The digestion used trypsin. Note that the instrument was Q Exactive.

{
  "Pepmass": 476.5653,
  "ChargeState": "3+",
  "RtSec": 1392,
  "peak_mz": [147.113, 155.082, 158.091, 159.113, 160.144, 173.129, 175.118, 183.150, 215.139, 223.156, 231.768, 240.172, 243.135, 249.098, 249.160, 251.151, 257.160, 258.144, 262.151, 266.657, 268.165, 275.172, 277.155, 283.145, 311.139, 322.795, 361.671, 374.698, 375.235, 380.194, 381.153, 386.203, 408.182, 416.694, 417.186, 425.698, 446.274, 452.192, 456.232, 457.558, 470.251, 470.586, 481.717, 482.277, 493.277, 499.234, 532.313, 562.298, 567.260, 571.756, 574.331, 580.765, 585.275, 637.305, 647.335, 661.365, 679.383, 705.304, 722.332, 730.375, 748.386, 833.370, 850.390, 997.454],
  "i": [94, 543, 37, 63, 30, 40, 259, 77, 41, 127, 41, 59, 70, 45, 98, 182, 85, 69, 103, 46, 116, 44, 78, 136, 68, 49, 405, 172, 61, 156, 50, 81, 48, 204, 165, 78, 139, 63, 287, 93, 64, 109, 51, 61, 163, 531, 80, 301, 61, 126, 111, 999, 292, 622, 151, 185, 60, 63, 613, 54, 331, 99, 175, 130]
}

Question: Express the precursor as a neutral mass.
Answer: 1426.674 Da, calculated as (m/z − 1.00728) × 3.

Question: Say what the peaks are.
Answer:
175.12 → y1 +R
262.15 → y2 +S
456.23 → y4 +GH
585.28 → y5 +E
722.33 → y6 +H
361.67 → y6^2
850.39 → y7 +Q
425.70 → y7^2
997.45 → y8 +F
499.23 → y8^2
580.77 → y9^2 +Y
637.31 → y10^2 +L
457.56 → y11^3 +P
155.08 → b2 +GP
268.17 → b3 +L
158.09 → y1-NH3
567.26 → y5-H2O
705.30 → y6-NH3
833.37 → y7-NH3
416.69 → y7-H2O^2
417.19 → y7-NH3^2
571.76 → y9-H2O^2
240.17 → a3
249.16 → internal-LY-CO
277.16 → internal-LY
283.15 → internal-YF-CO
311.14 → internal-YF

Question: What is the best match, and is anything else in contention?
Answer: GPLYFQHEGHSR
P(correct): 99%
Alternative assignments: -
Probable co-eluting peptide: HLEISVTDKEQK [z=3] - y1 147.11, b2 251.15, y2 275.17, b3 380.19, b4 493.28, y5 647.34, y6 748.39